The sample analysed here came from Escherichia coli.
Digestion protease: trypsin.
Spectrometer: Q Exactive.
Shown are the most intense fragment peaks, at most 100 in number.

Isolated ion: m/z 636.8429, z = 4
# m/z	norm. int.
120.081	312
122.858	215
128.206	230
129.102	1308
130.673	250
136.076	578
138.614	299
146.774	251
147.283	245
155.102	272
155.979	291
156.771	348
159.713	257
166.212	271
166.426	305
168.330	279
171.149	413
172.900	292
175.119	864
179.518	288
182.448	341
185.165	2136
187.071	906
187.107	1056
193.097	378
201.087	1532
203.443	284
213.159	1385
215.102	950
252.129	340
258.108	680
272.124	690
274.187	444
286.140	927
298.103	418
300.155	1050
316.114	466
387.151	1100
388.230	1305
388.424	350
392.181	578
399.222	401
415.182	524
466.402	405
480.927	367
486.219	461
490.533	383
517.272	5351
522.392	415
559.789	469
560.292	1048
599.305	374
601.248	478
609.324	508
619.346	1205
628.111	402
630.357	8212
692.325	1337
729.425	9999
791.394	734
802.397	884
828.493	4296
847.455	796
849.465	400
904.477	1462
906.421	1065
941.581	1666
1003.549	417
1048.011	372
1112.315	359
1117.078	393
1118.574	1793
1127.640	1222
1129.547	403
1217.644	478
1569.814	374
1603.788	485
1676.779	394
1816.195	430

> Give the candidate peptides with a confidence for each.
LVKDYLDGVDVAEGELVVLENVR, probability 0.99

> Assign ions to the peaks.
136.08: Y immonium
175.12: y1
185.17: a2
187.07: int(EG)
187.11: int(VD-CO)
201.09: int(AE)
213.16: b2
215.10: int(VD)
258.11: int(AEG)
272.12: int(DGV)
274.19: y2
286.14: int(LDG)
298.10: int(EGE-H2O)
300.16: int(VAE)
316.11: int(EGE)
387.15: int(DGVD)
388.23: y3
392.18: int(DYL)
399.22: int(GELV)
415.18: int(DVAE)
517.27: y4
559.79: b10(2+)
609.32: b11(2+)
619.35: b5
630.36: y5
729.43: y6
802.40: b15(2+)
828.49: y7
847.46: b7
904.48: b8
941.58: y8
1003.55: b9
1118.57: b10
1127.64: y10
1217.64: b11
1603.79: b15

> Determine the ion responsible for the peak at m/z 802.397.
The peak at m/z 802.397 comes from b15(2+), that is, the first 15 residues (LVKDYLDGVDVAEGE), charge 2+.

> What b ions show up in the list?
b2, b5, b7, b8, b9, b10, b11 and b15.

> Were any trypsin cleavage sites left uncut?
The chain stayed uncut after K3, which makes 1.